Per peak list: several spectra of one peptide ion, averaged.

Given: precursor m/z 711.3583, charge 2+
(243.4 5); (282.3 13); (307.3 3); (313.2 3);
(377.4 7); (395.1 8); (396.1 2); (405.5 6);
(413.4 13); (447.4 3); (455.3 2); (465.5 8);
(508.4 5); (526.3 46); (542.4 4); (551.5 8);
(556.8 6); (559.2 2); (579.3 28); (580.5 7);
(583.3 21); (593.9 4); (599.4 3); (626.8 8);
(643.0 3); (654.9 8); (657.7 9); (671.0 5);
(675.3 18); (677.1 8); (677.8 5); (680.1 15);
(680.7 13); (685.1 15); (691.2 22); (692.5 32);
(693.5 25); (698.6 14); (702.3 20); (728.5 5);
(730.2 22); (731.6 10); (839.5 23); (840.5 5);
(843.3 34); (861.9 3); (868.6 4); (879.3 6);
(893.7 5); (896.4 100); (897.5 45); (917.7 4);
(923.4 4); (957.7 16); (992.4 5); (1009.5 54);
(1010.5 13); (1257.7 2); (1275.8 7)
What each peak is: y_8 (896.4); y_9 (1009.5); b_5 (526.3); y_8 isotope (897.5); b_8 (843.3); y_6 (692.5); y_5 (579.3); y_7 (839.5); b_7 (730.2); b_6 (583.3); parent-H2O++ (702.3); y_6-NH3 (675.3); b_9 (957.7); b_4 (413.4); y_9 isotope (1010.5); b_3-H2O (282.3); y_4 (465.5); b_4-H2O (395.1); b_12 (1275.8); y_8-NH3 (879.3); b_5-H2O (508.4); y_9-NH3 (992.4); y_7 isotope (840.5); y_2 (307.3); b_12-H2O (1257.7); b_4-H2O isotope (396.1)
Likeliest peptide: DPSLIGFINSAC(cam)K [firm]
Monoisotopic mass: 1420.7021 Da
Share of listed intensity explained: 69%
Source protein: Hydroxamate-type ferrichrome siderophore peptide synthetase (sib1, Q9P7T1)
Residues: 3183-3195
Organism: Schizosaccharomyces pombe

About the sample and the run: The sample was sourced from Schizosaccharomyces pombe. Fragmentation type: CID. Fragments were measured at unit resolution, so match them within 0.5 m/z.